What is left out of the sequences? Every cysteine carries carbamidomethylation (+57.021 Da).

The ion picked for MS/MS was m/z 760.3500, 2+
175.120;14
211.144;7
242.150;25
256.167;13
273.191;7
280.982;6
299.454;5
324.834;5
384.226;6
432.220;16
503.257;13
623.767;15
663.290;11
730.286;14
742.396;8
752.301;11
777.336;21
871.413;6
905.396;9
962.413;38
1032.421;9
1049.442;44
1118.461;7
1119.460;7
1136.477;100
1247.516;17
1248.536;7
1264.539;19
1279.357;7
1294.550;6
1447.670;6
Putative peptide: AALQSSGQNCAGAER
Match confidence: 99%
Mods: only the fixed ones | Formula: C58H98N22O24S | Calculated monoisotopic mass: 1518.6845 Da | Precursor error: +0.6 ppm | Backbone bonds with an ion: 10 of 14 | Neutral mass: 1518.685 Da | Residues the ladder does not order: A1-L3, G12-E14
Fragment annotation:
175.120;14 [y1]
211.144;7 [unknown]
242.150;25 [int(LQ)]
256.167;13 [b3]
273.191;7 [unknown]
280.982;6 [unknown]
299.454;5 [unknown]
324.834;5 [unknown]
384.226;6 [b4]
432.220;16 [y4]
503.257;13 [y5]
623.767;15 [y12-H2O++]
663.290;11 [y6]
730.286;14 [unknown]
742.396;8 [unknown]
752.301;11 [unknown]
777.336;21 [y7]
871.413;6 [unknown]
905.396;9 [y8]
962.413;38 [y9]
1032.421;9 [y10-NH3]
1049.442;44 [y10]
1118.461;7 [y11-H2O]
1119.460;7 [y11-NH3]
1136.477;100 [y11]
1247.516;17 [y12-NH3]
1248.536;7 [unknown]
1264.539;19 [y12]
1279.357;7 [unknown]
1294.550;6 [unknown]
1447.670;6 [unknown]

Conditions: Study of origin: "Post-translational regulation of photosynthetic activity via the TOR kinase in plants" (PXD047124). Source species: Nicotiana benthamiana. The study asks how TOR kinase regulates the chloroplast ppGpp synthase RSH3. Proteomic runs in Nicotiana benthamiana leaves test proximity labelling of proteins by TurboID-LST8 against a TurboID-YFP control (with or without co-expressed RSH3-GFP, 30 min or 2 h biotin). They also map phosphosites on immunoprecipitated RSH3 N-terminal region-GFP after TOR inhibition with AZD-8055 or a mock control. Recorded for this sample: material: leaf; treatment: biotin labelling; extract: streptavidin enrichment of biotinylated proteins. Proteins were proteolysed with trypsin. Mass spectrometer Q Exactive, fragmentation HCD.